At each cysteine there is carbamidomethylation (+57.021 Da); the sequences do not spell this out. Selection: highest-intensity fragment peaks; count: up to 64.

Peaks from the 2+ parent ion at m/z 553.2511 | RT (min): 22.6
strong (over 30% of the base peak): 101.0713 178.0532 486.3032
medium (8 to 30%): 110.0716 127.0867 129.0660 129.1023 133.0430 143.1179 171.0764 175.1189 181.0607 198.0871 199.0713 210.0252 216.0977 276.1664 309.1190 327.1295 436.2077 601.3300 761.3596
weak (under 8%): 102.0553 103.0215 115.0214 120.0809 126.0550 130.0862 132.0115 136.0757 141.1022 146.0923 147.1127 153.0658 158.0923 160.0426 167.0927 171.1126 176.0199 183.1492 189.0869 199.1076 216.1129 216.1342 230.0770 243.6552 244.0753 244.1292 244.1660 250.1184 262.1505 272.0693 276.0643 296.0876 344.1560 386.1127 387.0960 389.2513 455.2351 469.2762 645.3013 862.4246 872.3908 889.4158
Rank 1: ESQCDPLTR
Reliability: 99%
Mods: only the fixed ones
Molecular formula: C43H72N14O18S
Calculated mass: 1104.4870 Da
Explained intensity: 51%
Bond coverage: 7 of 8
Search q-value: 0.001
Species: Macrostomum lignano
Residues the ladder does not order: E1-S2
Fragment matches: 101.0713 immonium Q, 102.0553 a1, 133.0430 immonium C(cam), 158.0923 y1-NH3, 175.1189 y1, 189.0869 a2, 198.0871 internal-SQ-H2O, 199.0713 b2-H2O, 216.0977 internal-SQ, 243.6552 y4++, 276.0643 internal-CD, 276.1664 y2, 327.1295 b3-H2O, 389.2513 y3, 436.2077 y7-H2O++, 469.2762 y4-NH3, 486.3032 y4, 601.3300 y5, 761.3596 y6, 872.3908 y7-NH3, 889.4158 y7

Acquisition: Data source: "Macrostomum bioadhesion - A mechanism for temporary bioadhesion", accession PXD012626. Species: Macrostomum lignano. The digest was prepared with trypsin. Instrument and fragmentation method: Q Exactive, HCD.